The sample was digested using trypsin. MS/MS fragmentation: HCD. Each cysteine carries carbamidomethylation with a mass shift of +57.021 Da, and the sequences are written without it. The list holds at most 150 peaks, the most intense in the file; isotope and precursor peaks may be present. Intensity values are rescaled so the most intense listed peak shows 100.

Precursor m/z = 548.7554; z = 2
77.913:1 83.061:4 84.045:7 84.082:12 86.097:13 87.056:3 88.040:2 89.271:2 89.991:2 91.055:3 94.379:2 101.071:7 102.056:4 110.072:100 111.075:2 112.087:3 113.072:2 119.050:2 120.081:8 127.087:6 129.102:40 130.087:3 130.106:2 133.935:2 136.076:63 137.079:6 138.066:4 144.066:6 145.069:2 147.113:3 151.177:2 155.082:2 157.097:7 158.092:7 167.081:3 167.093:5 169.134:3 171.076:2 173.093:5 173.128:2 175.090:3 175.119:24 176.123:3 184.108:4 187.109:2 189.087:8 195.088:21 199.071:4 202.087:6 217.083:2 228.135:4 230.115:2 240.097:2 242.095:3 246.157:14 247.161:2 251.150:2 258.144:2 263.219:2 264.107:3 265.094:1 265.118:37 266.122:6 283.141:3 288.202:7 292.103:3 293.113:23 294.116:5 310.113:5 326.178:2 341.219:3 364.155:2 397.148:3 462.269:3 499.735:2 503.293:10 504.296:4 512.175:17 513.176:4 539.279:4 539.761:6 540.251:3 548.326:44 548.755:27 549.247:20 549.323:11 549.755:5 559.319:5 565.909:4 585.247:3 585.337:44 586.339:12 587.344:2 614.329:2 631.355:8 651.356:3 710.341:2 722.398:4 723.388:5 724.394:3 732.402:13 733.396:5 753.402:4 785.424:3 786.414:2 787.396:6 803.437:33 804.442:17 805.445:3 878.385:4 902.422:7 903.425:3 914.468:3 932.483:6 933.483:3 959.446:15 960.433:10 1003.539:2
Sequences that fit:
1) HGDSDPLEAR: confident, 99%
Modifications: none | Formula: C44H69N15O18 | Precursor mass error: +1.6 ppm | Bond coverage: 7 of 9 | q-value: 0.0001 | Observed mass: 1095.496 Da | Residues whose order the peaks leave open: P6-E8
Annotation:
175.119  y1
246.157  y2
585.337  y5
787.396  y7
902.422  y8
959.446  y9
195.088  b2
310.113  b3
397.148  b4
512.175  b5
158.092  y1-NH3
292.103  b3-H2O
167.093  a2
548.755  p^2+
84.045  imm. E-H2O
86.097  imm. L/I
88.040  imm. D
102.056  imm. E
110.072  imm. H
112.087  imm. R-NH3
111.075  imm. H isotope
176.123  y1 isotope
247.161  y2 isotope
513.176  b5 isotope
586.339  y5 isotope
587.344  y5 2nd isotope
903.425  y8 isotope
Apparently also in the isolation window: YEATQSQIR (2+), giving y2 288.202, b2 293.113, y4 503.293, y5 631.355, y6 732.402, y7 803.437, y8 932.483